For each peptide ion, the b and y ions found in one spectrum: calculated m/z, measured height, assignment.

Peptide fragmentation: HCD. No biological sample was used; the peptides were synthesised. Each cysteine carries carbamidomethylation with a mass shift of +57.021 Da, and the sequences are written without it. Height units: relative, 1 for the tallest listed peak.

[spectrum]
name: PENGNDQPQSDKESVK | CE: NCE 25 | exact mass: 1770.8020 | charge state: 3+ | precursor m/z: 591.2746
147.113[0.095] y1
227.103[0.302] b2
295.679[0.055] y5²⁺
333.213[0.038] y3
341.146[0.065] b3
509.264[0.552] y9²⁺
573.293[0.184] y10²⁺
627.237[0.232] b6
716.339[0.132] y13²⁺
720.305[0.055] b13²⁺
755.295[0.167] b7
773.361[1.000] y14²⁺
792.410[0.183] y7
837.882[0.311] y15²⁺
1017.521[0.153] y9

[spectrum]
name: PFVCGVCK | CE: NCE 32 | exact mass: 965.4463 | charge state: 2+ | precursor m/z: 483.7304
147.113[0.235] y1
245.128[0.730] b2
307.143[0.722] y2
406.212[0.087] y3
463.233[0.317] y4
504.228[0.032] b4
561.249[0.098] b5
623.264[0.777] y5
660.317[0.098] b6
722.332[1.000] y6
869.401[0.840] y7

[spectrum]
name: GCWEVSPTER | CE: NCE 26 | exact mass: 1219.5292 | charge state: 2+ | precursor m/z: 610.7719
175.119[0.033] y1
218.059[0.406] b2
304.162[0.009] y2
404.139[0.139] b3
405.209[0.005] y3
502.262[0.464] y4
533.181[0.204] b4
582.261[0.029] y9²⁺
589.294[1.000] y5
632.250[0.089] b5
688.362[0.733] y6
719.282[0.039] b6
817.405[0.593] y7
1003.484[0.653] y8

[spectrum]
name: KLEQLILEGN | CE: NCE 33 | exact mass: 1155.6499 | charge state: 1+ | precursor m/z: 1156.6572
190.082[0.032] y2
242.186[0.123] b2
319.125[0.037] y3
432.209[0.051] y4
499.287[0.172] b4
545.293[0.037] y5
612.372[0.824] b5
725.456[1.000] b6
786.436[0.029] y7
838.540[0.475] b7
967.582[0.397] b8
1024.604[0.107] b9

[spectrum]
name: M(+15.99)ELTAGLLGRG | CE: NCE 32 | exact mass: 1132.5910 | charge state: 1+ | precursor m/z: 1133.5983
232.140[0.076] y2
289.162[0.069] y3
390.169[0.116] b3
402.246[0.128] y4
572.352[0.094] y6
643.389[0.391] y7
857.520[1.000] y9
986.563[0.659] y10

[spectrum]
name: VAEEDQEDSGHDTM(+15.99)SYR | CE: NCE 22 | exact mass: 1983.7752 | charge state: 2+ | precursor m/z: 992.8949
175.119[0.299] y1
544.225[0.365] b5
672.284[0.338] b6
673.297[0.650] y5
721.286[0.971] y12²⁺
778.800[0.360] y13²⁺
788.324[0.399] y6
843.321[1.000] y14²⁺
907.842[0.608] y15²⁺
916.353[0.904] b8
925.383[0.273] y7
943.361[0.263] y16²⁺
982.405[0.485] y8
1069.437[0.935] y9
1184.464[0.404] y10
1197.465[0.500] b11
1312.492[0.334] b12
1313.506[0.576] y11
1441.565[0.480] y12

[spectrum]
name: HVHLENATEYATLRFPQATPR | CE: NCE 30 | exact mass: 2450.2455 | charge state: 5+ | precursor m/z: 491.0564
175.119[0.060] y1
187.113[0.007] y3²⁺
237.135[0.056] b2
244.142[0.009] b4²⁺
272.172[0.090] y2
308.664[0.063] b5²⁺
335.188[0.025] y6²⁺
365.685[0.305] b6²⁺
373.219[0.061] y3
374.194[0.069] b3
396.228[0.009] y10³⁺
401.204[0.305] b7²⁺
444.257[0.165] y4
451.728[0.123] b8²⁺
486.772[0.115] y8²⁺
487.278[0.125] b4
516.249[0.216] b9²⁺
543.314[0.319] y9²⁺
545.946[0.009] b14³⁺
572.315[0.073] y5
593.838[1.000] y10²⁺
597.781[0.042] b10²⁺
616.320[0.072] b5
629.357[0.482] y11²⁺
669.368[0.071] y6
693.360[0.022] y18³⁺
710.888[0.147] y12²⁺
730.363[0.055] b6
775.410[0.028] y13²⁺
801.400[0.082] b7
816.436[0.052] y7
902.448[0.024] b8
1031.490[0.096] b9

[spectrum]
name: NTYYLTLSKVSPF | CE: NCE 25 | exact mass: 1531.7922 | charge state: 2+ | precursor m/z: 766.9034
166.086[0.012] y1
216.098[0.158] b2
263.139[1.000] y2
350.171[0.240] y3
379.161[0.215] b3
449.239[0.009] y4
496.295[0.003] y9²⁺
542.225[0.146] b4
542.787[0.013] b9²⁺
577.334[0.107] y5
592.322[0.002] b10²⁺
635.838[0.020] b11²⁺
655.309[0.072] b5
659.358[0.012] y11²⁺
664.366[0.222] y6
684.364[0.016] b12²⁺
756.356[0.054] b6
777.451[0.154] y7
869.440[0.031] b7
878.498[0.303] y8
956.472[0.032] b8
991.582[0.226] y9
1084.567[0.023] b9
1154.646[0.190] y10
1183.636[0.146] b10
1270.668[0.389] b11
1317.709[0.069] y11

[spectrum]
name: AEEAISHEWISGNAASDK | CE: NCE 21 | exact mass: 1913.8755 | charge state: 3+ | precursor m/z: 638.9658
147.113[0.072] y1
201.087[0.539] b2
330.130[0.113] b3
375.175[0.147] y8²⁺
401.167[0.070] b4
431.717[0.085] y9²⁺
491.246[0.037] y5
514.251[0.093] b5
524.757[0.043] y10²⁺
527.235[0.289] b9²⁺
583.777[0.212] b10²⁺
605.289[0.101] y6
627.293[0.205] b11²⁺
657.807[0.072] y12²⁺
662.310[0.236] y7
701.323[0.252] y13²⁺
749.342[0.802] y8
757.865[0.247] y14²⁺
793.384[0.382] y15²⁺
857.905[1.000] y16²⁺
862.427[0.100] y9
867.384[0.071] b8
1053.464[0.209] b9

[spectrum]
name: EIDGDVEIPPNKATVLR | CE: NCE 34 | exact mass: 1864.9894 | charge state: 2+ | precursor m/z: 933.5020
175.119[0.108] y1
243.134[0.054] b2
498.303[0.094] y9²⁺
530.209[0.069] b5
758.320[0.062] b7
898.547[0.072] y8
995.600[1.000] y9
1108.684[0.130] y10
1237.726[0.098] y11
1336.795[0.053] y12

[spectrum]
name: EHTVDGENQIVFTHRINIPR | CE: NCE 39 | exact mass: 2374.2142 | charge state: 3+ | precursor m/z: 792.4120
175.119[0.662] y1
267.109[1.000] b2
272.172[0.543] y2
368.156[0.182] b3
612.383[0.149] y5
626.867[0.072] y10²⁺
747.439[0.077] y12²⁺
804.460[0.140] y13²⁺
897.492[0.639] y15²⁺
955.006[0.297] y16²⁺
1004.540[0.082] y17²⁺
1055.064[0.105] y18²⁺